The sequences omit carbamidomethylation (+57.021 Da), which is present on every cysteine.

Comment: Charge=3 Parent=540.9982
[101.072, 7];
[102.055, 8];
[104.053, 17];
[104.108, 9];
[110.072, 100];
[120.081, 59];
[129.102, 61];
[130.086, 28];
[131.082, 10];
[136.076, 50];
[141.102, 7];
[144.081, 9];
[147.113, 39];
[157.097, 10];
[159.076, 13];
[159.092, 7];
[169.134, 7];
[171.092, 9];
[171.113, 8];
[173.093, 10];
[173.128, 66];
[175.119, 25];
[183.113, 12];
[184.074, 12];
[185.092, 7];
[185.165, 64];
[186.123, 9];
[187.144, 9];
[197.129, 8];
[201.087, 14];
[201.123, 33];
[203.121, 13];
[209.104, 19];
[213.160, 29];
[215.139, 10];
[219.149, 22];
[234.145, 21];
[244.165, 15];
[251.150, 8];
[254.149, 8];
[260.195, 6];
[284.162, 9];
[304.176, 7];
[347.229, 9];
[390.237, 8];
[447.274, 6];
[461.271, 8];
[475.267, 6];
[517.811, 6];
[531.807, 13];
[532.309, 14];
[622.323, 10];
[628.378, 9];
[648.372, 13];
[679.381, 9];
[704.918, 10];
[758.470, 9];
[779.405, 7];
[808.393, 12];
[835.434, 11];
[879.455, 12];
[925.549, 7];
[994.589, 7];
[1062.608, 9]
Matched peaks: {"147.113": "y1", "234.145": "y2", "347.229": "y3", "447.274": "y8++", "994.589": "y9", "648.372": "y12++", "704.918": "y13++", "213.160": "b2", "129.102": "y1-H2O", "130.086": "y1-NH3", "185.165": "a2", "110.072": "immonium H"}
Peptide: IVLSTLTGRPVHISK
Conf.: 99%
Chemical formula: C73H129N21O20; Error: +0.3 ppm; Backbone bonds with an ion: 7 of 14; Order taken from the database: I1-V2, S4-L6, G8-H12

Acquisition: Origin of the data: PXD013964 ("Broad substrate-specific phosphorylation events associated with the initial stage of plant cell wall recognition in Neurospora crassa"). The material is from Neurospora crassa. Sample details: strain: FGSC 2489; genotype: wild type; medium: Vogel's salts, pre-grown on 2% sucrose; treatment: glucomannodextrins; dose: 2 mM; time: 2 minute. The digest was prepared with trypsin. Run on Q Exactive.